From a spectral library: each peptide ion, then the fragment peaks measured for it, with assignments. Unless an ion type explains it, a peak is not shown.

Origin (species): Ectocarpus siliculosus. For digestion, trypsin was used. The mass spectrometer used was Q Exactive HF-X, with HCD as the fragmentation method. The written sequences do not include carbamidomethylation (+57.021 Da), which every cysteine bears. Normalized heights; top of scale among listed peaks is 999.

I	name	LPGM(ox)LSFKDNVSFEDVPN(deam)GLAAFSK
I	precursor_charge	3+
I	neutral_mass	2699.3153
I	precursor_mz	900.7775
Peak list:
211.144 79 <b2>
234.145 64 <y2>
381.214 92 <y3>
415.201 104 <b4>
452.249 80 <y4>
453.243 176 <y9++>
523.287 80 <y5>
525.267 91 <internal PN(deam)GLAA>
693.394 161 <y7>
808.428 101 <y8>
848.897 212 <b15++>
849.399 240 <b15++ 13C>
887.458 80 <y9-H2O>
898.440 67 <b16++>
905.473 999 <y9>
1004.541 113 <y10>
1005.513 74 <b9>
1248.615 164 <y12>
1395.694 107 <y13>
1482.712 113 <y14>
//
ID confidence: 99%

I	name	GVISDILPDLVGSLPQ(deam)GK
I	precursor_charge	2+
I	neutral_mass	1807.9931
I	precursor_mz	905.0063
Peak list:
129.102 248 <a2>
130.086 71 <y1-NH3>
147.113 118 <y1>
183.113 69 <internal IS-H2O>
201.123 163 <internal IS>
204.135 75 <y2>
270.181 201 <b3>
316.150 229 <y3-NH3>
357.214 70 <b4>
429.237 119 <internal ISDI>
430.231 422 <y4>
454.232 107 <b5-H2O>
472.242 238 <b5>
543.319 66 <y5>
557.329 100 <a6>
567.313 93 <b6-H2O>
585.323 281 <b6>
687.363 165 <y7>
698.400 62 <b7>
786.435 87 <y8>
910.503 67 <b9>
1111.598 999 <y11>
1224.677 220 <y12>
//
ID confidence: 98%

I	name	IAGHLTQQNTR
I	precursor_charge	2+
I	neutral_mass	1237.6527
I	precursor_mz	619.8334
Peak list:
86.097 162 <immonium L/I>
110.072 312 <immonium H>
157.134 157 <a2>
167.093 167 <internal GH-CO>
175.120 207 <y1>
185.129 103 <b2>
195.088 306 <internal GH>
223.156 49 <internal HL-CO>
251.151 98 <internal HL>
266.126 154 <internal AGH>
276.169 46 <y2>
308.173 119 <internal GHL>
351.215 424 <a4>
379.209 493 <b4>
390.210 87 <y3>
464.300 136 <a5>
480.258 42 <internal HLTQ>
490.257 77 <y8-H2O++>
492.295 218 <b5>
499.264 439 <y8++>
501.248 38 <y4-NH3>
518.270 120 <y4>
519.267 91 <y9-NH3++>
527.775 498 <y9++>
554.289 72 <y10-H2O++>
554.782 84 <y10-NH3++>
563.292 481 <y10++>
575.331 34 <b6-H2O>
593.347 45 <b6>
610.829 268 <p-H2O++>
646.329 232 <y5>
747.375 999 <y6>
842.455 38 <y7-H2O>
843.438 38 <y7-NH3>
849.455 36 <b8>
860.459 833 <y7>
997.517 46 <y8>
1054.548 159 <y9>
1125.589 51 <y10>
//
ID confidence: 99%